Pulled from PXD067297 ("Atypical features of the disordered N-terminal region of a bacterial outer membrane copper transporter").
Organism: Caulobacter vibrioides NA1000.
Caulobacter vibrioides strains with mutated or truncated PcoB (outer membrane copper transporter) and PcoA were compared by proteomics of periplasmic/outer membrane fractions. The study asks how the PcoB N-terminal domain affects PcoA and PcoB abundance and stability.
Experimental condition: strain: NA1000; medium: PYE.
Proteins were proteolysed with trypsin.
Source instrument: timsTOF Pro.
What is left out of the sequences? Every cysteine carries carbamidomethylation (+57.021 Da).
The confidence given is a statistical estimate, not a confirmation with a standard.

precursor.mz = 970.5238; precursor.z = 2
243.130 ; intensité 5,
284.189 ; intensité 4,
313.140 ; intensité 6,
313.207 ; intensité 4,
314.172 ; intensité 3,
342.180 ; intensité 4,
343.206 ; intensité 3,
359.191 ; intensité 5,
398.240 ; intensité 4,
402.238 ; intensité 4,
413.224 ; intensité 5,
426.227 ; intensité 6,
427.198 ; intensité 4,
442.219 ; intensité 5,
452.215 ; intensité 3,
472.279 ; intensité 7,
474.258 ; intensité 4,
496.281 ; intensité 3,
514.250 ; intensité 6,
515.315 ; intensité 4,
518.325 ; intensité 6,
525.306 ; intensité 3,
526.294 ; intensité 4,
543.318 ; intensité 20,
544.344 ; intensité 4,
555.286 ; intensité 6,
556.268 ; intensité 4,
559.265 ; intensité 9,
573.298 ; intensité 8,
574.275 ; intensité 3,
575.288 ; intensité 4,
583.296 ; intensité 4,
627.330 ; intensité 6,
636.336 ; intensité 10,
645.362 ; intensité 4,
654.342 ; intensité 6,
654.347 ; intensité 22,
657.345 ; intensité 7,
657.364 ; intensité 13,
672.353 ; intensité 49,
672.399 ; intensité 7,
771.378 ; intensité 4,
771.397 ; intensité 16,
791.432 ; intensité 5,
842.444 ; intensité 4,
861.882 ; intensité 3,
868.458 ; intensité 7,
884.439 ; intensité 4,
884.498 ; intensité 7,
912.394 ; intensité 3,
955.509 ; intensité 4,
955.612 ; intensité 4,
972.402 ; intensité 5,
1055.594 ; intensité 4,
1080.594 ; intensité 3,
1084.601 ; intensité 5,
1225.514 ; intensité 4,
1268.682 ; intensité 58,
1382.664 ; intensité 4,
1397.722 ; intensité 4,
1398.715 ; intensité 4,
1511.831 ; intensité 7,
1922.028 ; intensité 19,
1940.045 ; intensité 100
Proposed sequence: VSATALEPSVTINPADVQK
Match confidence: fairly high, 90%
Precursor error: +3.5 ppm; Matched intensity: 58%; Cleavages seen: 8 of 18; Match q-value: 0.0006; Protein match: Parvulin-like PPIase (CCNA_01971, A0A0H3C975); Position in protein: 244-262; Order not fixed by the main ion series: V1-T4, A5-L6, P8-S9, P14-K19
Ion assignments:
314.172	int(ALE)
359.191	b4
515.315	a6
525.306	b6-H2O
543.318	b6
654.347	b7-H2O
657.364	y6
672.353	b7
771.397	y7
791.432	y15++
868.458	y17-H2O++
884.498	y8
955.509	b10
1084.601	y10
1268.682	y12
1397.722	y13
1398.715	y13 isotope
1940.045	prec